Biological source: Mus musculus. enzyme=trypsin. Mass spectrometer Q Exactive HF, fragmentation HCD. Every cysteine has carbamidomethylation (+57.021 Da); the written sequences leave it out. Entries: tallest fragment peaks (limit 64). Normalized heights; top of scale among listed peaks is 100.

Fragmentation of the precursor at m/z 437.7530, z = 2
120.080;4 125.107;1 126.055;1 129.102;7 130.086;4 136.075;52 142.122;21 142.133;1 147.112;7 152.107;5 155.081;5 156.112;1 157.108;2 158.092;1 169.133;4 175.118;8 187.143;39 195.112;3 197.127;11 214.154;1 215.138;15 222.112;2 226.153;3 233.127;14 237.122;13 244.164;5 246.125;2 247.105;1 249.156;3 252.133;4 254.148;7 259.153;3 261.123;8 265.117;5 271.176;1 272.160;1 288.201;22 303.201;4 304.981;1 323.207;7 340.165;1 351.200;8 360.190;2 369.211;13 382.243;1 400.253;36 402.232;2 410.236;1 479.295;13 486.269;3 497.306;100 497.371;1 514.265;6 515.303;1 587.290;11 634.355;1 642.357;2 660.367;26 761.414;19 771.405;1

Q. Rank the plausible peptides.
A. ITYPPGVK
Certainty: firm

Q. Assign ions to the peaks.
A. 497.31 y(5); 136.08 immonium Y; 187.14 a(2); 400.25 y(4); 660.37 y(6); 761.41 y(7); 215.14 b(2); 233.13 internal YP-CO; 237.12 internal TY-CO; 197.13 b(2)-H2O; 261.12 internal YP; 351.20 internal PPGV; 129.10 y(1)-H2O; 254.15 internal PGV; 147.11 y(1); 155.08 internal PG; 265.12 internal TY; 130.09 y(1)-NH3; 252.13 internal PPG; 303.20 y(3); 249.16 y(5) 2+; 195.11 internal PP; 360.19 b(3)-H2O; 247.11 internal TY-H2O; 382.24 y(4)-H2O

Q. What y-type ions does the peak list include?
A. y1, y3, y4, y5, y6 and y7.